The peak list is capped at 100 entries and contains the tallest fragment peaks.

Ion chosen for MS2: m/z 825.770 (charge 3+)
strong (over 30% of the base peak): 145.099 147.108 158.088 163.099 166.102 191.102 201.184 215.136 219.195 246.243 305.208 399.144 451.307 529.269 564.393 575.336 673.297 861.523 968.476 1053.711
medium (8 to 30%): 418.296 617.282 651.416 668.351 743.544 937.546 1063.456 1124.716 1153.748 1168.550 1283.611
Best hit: [+304.2054]-AAQFMDISDEALEWLK[+304.2054]
Chance of being right: 90%
Monoisotopic mass: 2474.2977 Da; Matched intensity: 13%; From protein: Glutamate dehydrogenase (TEU_05665, A0A097QTR2); Location: 17-32; Organism: Thermococcus eurythermalis; Order not fixed by the main ion series: A1-Q3, F4-D6, I7-D9, E10-W14, L15-K16
Peak labels: {"564.393": "y2", "575.336": "b3", "861.523": "y4-H2O", "968.476": "b6", "1283.611": "b9"}

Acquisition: Sample from Thermococcus eurythermalis. Recorded for this sample: strain: A501; material: cells; medium: Thermococcales rich medium; genome: CP008887-CP008888. The protease here was trypsin. Analysis was carried out on TripleTOF 5600.